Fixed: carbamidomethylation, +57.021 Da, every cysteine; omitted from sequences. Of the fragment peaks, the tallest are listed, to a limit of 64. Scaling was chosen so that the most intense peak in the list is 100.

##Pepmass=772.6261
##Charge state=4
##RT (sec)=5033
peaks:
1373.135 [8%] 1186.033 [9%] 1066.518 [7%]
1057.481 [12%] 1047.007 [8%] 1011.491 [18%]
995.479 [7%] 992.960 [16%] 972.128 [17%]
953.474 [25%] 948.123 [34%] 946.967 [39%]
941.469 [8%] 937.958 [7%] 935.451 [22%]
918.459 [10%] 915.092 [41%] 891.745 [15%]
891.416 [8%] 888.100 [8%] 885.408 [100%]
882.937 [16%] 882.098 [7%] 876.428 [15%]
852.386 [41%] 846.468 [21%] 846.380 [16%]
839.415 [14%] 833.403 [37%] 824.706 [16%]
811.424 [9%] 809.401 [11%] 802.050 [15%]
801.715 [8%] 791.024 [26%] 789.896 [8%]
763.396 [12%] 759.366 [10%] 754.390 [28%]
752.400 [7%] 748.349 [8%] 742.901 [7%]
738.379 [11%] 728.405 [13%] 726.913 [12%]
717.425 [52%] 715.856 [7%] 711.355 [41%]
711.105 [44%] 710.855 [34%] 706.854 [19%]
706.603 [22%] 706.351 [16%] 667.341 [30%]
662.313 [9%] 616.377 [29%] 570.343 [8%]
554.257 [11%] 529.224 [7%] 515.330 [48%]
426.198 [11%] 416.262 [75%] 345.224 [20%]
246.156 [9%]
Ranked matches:
#1 DNPVQIAADAAEGAWRGFDEQETTVAVAR	0.99
Modifications: none | Calculated monoisotopic mass: 3086.4694 Da | Error: +1.9 ppm | Explained intensity: 44% | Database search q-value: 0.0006 | Neutral mass: 3086.475 Da | Order taken from the database: D1-N2, P3-V4, A8-A10, G17-F18, A28-R29
Fragment ions:
m/z 246.156: y2
m/z 345.224: y3
m/z 416.262: y4
m/z 426.198: b4
m/z 515.330: y5
m/z 554.257: b5
m/z 616.377: y6
m/z 667.341: b6
m/z 717.425: y7
m/z 738.379: b7
m/z 789.896: y14++
m/z 833.403: b16++
m/z 846.468: y8
m/z 882.937: y15++
m/z 888.100: y25+++
m/z 918.459: y16++
m/z 935.451: b18++
m/z 937.958: y17-H2O++
m/z 946.967: y17++
m/z 953.474: y27+++
m/z 992.960: b19++
m/z 995.479: b10
m/z 1011.491: y18++
m/z 1047.007: y19++
m/z 1057.481: b20++
m/z 1066.518: b11
m/z 1186.033: b22++

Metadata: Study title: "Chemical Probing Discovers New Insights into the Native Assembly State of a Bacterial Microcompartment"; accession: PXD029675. Organism: Salmonella enterica subsp. enterica serovar Typhimurium str. LT2. Microcompartments cross-linked with DSSO (1 h, room temperature), quenched with DTT, S-Trap trypsin digestion; Orbitrap Fusion Lumos with ETD, MS2 or MS2-MS3 acquisition for cross-link identification. Enzyme: trypsin. Note that the data were acquired on Orbitrap Fusion Lumos with CID fragmentation.